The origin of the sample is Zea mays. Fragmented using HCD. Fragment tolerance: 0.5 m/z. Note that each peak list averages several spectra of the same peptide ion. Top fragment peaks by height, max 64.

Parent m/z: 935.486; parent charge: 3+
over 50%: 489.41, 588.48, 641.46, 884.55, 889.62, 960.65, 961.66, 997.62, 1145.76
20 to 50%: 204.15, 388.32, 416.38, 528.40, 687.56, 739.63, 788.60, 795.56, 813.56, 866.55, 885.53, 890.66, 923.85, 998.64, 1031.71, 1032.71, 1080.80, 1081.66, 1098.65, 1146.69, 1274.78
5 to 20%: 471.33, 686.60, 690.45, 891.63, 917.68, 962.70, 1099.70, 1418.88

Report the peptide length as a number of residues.
29 residues in total.

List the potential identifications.
LNYHLATALTGSGSGSENAATTVVTLAGK
Confidence in the match: high
Other possibilities: n/a

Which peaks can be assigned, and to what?
y2 204.15 | y4 388.32 | y5-H2O 471.33 | y5 489.41 | b4 528.40 | y6 588.48 | b5 641.46 | y7 687.56 | y8 788.60 | b7-H2O 795.56 | b7 813.56 | b8-H2O 866.55 | b8 884.55 | b8 M+1 885.53 | y9 889.62 | y9 M+1 890.66 | y10 960.65 | y10 M+1 961.66 | b9 997.62 | b9 M+1 998.64 | y11 1031.71 | y11 M+1 1032.71 | b10-H2O 1080.80 | b10-NH3 1081.66 | b10 1098.65 | b10 M+1 1099.70 | y12 1145.76 | y12 M+1 1146.69 | y13 1274.78 | y15 1418.88

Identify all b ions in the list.
b4, b5, b7, b8, b9 and b10.

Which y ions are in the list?
y2, y4, y5, y6, y7, y8, y9, y10, y11, y12, y13 and y15.